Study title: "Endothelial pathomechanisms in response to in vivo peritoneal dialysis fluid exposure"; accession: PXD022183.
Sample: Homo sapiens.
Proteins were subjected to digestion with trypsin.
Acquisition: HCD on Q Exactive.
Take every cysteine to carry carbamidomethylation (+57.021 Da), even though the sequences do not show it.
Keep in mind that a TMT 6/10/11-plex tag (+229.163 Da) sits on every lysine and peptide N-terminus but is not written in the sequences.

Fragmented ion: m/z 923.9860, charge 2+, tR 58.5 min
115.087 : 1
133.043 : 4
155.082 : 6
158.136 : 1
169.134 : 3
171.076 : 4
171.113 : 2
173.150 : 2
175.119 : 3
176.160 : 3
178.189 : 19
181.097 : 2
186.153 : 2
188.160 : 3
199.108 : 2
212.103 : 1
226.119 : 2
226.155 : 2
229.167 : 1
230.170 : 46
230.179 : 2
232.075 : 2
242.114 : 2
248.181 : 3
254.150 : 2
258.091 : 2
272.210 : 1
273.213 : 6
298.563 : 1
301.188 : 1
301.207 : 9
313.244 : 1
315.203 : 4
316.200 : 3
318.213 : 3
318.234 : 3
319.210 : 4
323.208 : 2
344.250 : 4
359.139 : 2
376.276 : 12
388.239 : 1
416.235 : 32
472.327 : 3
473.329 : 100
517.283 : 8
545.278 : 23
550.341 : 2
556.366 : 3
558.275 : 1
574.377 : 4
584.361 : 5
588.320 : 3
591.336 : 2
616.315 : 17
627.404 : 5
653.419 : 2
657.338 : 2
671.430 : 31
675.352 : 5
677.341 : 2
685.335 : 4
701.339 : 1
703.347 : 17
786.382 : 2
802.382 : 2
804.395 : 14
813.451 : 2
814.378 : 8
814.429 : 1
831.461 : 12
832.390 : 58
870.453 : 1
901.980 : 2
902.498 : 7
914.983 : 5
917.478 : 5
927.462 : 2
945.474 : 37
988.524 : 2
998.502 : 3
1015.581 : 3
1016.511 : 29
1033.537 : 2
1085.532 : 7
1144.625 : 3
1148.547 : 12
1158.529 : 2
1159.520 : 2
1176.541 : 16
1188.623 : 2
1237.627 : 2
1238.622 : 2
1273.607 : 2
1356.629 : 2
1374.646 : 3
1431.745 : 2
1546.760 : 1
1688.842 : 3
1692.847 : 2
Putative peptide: ADEASELACPTPK, very strong, 99%
Theoretical neutral mass: 1845.9548 Da
Backbone bonds with an ion: 12 of 12
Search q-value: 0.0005
Protein match: Fatty acid synthase (FASN, P49327)
Position in protein: 2194-2206
Taxon: Homo sapiens
Precursor neutral mass: 1845.957 Da
Residues whose order the peaks leave open: none
Ions assigned:
imm. C(cam)	133.043
int PT-CO	171.113
int PT-H2O	181.097
int PT	199.108
whole tag	230.170
int AC	232.075
int CP	258.091
a1	273.213
b1	301.207
int CPT	359.139
y1	376.276
a2	388.239
b2	416.235
y2	473.329
a3	517.283
b3	545.278
y3-H2O	556.366
y3	574.377
a4	588.320
b4	616.315
y4-H2O	653.419
y4	671.430
a5	675.352
b5-H2O	685.335
b5	703.347
a6	804.395
y5-H2O	813.451
b6-H2O	814.378
y5-NH3	814.429
y5	831.461
b6	832.390
y6	902.498
p-H2O++	914.983
a7	917.478
b7-H2O	927.462
b7	945.474
b8-H2O	998.502
y7	1015.581
b8	1016.511
y8	1144.625
a9	1148.547
b9-H2O	1158.529
b9	1176.541
b11-H2O	1356.629
b11	1374.646
y11	1431.745
y12	1546.760